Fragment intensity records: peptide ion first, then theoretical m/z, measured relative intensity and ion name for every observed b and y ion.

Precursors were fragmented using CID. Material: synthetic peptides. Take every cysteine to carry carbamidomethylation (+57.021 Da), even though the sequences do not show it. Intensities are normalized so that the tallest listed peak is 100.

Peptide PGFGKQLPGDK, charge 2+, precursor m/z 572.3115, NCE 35
[1046.563, 8] = y10
[997.510, 37] = b10
[989.541, 8] = y9
[882.483, 4] = b9
[842.473, 28] = y8
[825.462, 5] = b8
[785.452, 8] = y7
[728.409, 89] = b7
[657.357, 19] = y6
[615.325, 3] = b6
[529.298, 27] = y5
[523.785, 50] = y10++
[495.274, 47] = y9++
[487.266, 62] = b5
[441.745, 2] = b9++
[421.740, 3] = y8++
[416.214, 100] = y4
[413.235, 1] = b8++
[393.229, 1] = y7++
[364.708, 1] = b7++
[359.171, 6] = b4
[329.182, 1] = y6++
[319.161, 6] = y3
[308.166, 1] = b6++
[302.150, 7] = b3
[265.153, 1] = y5++
[262.140, 4] = y2
[244.137, 2] = b5++

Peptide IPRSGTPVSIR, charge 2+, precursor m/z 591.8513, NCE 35
[1069.611, 1] = y10
[1008.584, 47] = b10
[972.559, 1] = y9
[895.500, 30] = b9
[816.457, 100] = y8
[808.468, 43] = b8
[729.425, 25] = y7
[709.399, 2] = b7
[672.404, 5] = y6
[612.346, 9] = b6
[571.356, 41] = y5
[535.309, 40] = y10++
[511.299, 10] = b5
[504.795, 6] = b10++
[486.783, 79] = y9++
[474.303, 5] = y4
[454.277, 10] = b4
[448.253, 6] = b9++
[408.732, 3] = y8++
[404.737, 1] = b8++
[375.235, 6] = y3
[367.245, 18] = b3
[365.216, 1] = y7++
[355.203, 3] = b7++
[336.706, 1] = y6++
[288.203, 4] = y2
[286.182, 2] = y5++
[256.153, 1] = b5++
[211.144, 1] = b2
[175.119, 20] = y1

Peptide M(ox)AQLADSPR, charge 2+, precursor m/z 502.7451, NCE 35
[857.448, 6] = y8
[830.371, 1] = b8
[786.410, 55] = y7
[733.319, 10] = b7
[658.352, 89] = y6
[646.286, 27] = b6
[545.268, 100] = y5
[531.260, 27] = b5
[474.231, 64] = y4
[460.222, 42] = b4
[429.227, 1] = y8++
[393.709, 8] = y7++
[359.204, 50] = y3
[347.138, 56] = b3
[273.138, 3] = y5++
[272.172, 18] = y2
[219.080, 22] = b2
[175.119, 3] = y1

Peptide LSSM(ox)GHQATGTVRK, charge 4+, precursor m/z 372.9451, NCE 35
[986.436, 1] = b10
[860.495, 1] = y8
[828.367, 1] = b8
[757.330, 1] = b7
[732.436, 1] = y7
[688.341, 1] = y13++
[661.399, 1] = y6
[644.825, 1] = y12++
[629.271, 1] = b6
[601.309, 3] = y11++
[593.780, 1] = b12++
[560.352, 2] = y5
[544.245, 1] = b11++
[527.791, 5] = y10++
[503.330, 1] = y4
[499.281, 1] = y9++
[492.212, 1] = b5
[459.230, 100] = y13+++
[435.191, 1] = b4
[430.751, 79] = y8++
[430.219, 79] = y12+++
[414.687, 1] = b8++
[402.282, 1] = y3
[401.208, 4] = y11+++
[379.169, 1] = b7++
[352.197, 2] = y10+++
[333.189, 1] = y9+++
[331.203, 1] = y6++
[315.139, 1] = b6++
[303.214, 1] = y2
[288.155, 1] = b3
[287.503, 1] = y8+++
[280.679, 1] = y5++
[252.169, 1] = y4++
[244.817, 1] = y7+++
[221.138, 1] = y6+++
[201.123, 6] = b2
[187.455, 1] = y5+++
[168.448, 1] = y4+++
[152.111, 1] = y2++
[147.113, 1] = y1

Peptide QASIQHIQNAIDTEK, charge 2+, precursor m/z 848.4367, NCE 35
[1567.807, 1] = y14
[1549.760, 7] = b14
[1496.770, 1] = y13
[1420.718, 7] = b13
[1409.738, 2] = y12
[1319.670, 24] = b12
[1296.654, 32] = y11
[1204.643, 24] = b11
[1168.596, 100] = y10
[1091.559, 15] = b10
[1031.537, 80] = y9
[1020.522, 7] = b9
[918.453, 61] = y8
[906.479, 13] = b8
[790.394, 50] = y7
[784.407, 39] = y14++
[778.421, 36] = b7
[775.384, 25] = b14++
[748.889, 57] = y13++
[710.863, 7] = b13++
[676.351, 26] = y6
[665.337, 14] = b6
[660.339, 2] = b12++
[605.314, 23] = y5
[584.801, 32] = y10++
[546.283, 1] = b10++
[528.278, 11] = b5
[516.272, 3] = y9++
[492.230, 72] = y4
[400.219, 4] = b4
[377.203, 97] = y3
[287.135, 2] = b3
[276.155, 6] = y2

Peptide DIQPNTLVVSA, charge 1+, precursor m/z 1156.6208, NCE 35
[1067.573, 56] = b10
[1041.594, 6] = y10
[980.541, 100] = b9
[928.510, 9] = y9
[881.473, 54] = b8
[800.451, 31] = y8
[782.404, 20] = b7
[703.398, 1] = y7
[669.320, 3] = b6
[589.356, 1] = y6
[568.273, 1] = b5
[488.308, 1] = y5
[454.230, 1] = b4
[375.224, 1] = y4
[357.177, 1] = b3

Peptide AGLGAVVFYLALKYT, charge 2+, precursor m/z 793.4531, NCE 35
[1466.841, 1] = b14
[1457.840, 1] = y13
[1344.756, 1] = y12
[1303.777, 47] = b13
[1287.735, 1] = y11
[1216.698, 2] = y10
[1175.682, 59] = b12
[1117.629, 6] = y9
[1062.598, 16] = b11
[1018.561, 4] = y8
[991.561, 8] = b10
[878.477, 7] = b9
[871.492, 3] = y7
[733.924, 100] = b14++
[729.424, 1] = y13++
[715.414, 6] = b8
[708.429, 6] = y6
[672.882, 1] = y12++
[652.392, 42] = b13++
[644.371, 2] = y11++
[595.345, 9] = y5
[568.345, 6] = b7
[559.318, 1] = y9++
[524.308, 5] = y4
[469.277, 5] = b6
[411.224, 7] = y3
[370.208, 2] = b5
[299.171, 1] = b4
[283.129, 13] = y2
[242.150, 1] = b3